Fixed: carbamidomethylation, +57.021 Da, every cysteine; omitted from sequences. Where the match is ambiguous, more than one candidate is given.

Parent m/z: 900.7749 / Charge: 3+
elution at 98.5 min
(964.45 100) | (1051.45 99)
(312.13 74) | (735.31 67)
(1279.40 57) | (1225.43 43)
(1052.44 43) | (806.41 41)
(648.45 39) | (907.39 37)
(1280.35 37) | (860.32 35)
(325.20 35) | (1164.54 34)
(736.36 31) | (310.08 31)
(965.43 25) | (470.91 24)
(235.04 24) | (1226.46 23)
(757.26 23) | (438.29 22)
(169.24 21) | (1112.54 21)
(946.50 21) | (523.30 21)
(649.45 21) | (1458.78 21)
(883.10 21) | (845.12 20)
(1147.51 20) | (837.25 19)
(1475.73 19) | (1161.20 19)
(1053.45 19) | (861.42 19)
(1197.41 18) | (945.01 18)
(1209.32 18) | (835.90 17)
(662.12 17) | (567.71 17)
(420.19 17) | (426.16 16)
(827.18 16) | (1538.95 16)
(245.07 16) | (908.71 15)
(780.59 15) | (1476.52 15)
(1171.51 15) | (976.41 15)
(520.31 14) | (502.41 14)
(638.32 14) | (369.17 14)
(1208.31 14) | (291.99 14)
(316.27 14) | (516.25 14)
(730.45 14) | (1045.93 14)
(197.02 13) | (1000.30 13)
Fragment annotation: 235.04 (b2); 310.08 (y2); 420.19 (y3-H2O); 438.29 (y3); 648.45 (y5); 649.45 (y5 13C); 662.12 (b12²⁺); 735.31 (y6); 736.36 (y6 13C); 757.26 (b6); 806.41 (y7); 907.39 (y8); 946.50 (y9-H2O); 964.45 (y9); 965.43 (y9 13C); 1045.93 (y20²⁺); 1051.45 (y10); 1052.44 (y10 13C); 1147.51 (y11-NH3); 1164.54 (y11); 1225.43 (b11); 1226.46 (b11 13C); 1475.73 (y14)
Proposed sequence: AYMPM[+15.9949]FGSPLNPVDISGTASPIQYK
Posterior probability: 70%
Next best: AYM[+15.9949]PMFGSPLNPVDISGTASPIQYK, probability 25%
Species: Filifactor alocis
Measured neutral mass: 2699.303 Da

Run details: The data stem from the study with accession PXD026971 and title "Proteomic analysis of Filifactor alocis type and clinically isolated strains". The sample derives from Filifactor alocis. Protease for the digest: trypsin. The peptide ions were fragmented by HCD; the mass spectrometer was Orbitrap Fusion. Low-resolution MS/MS; allow 0.5 m/z on fragment masses.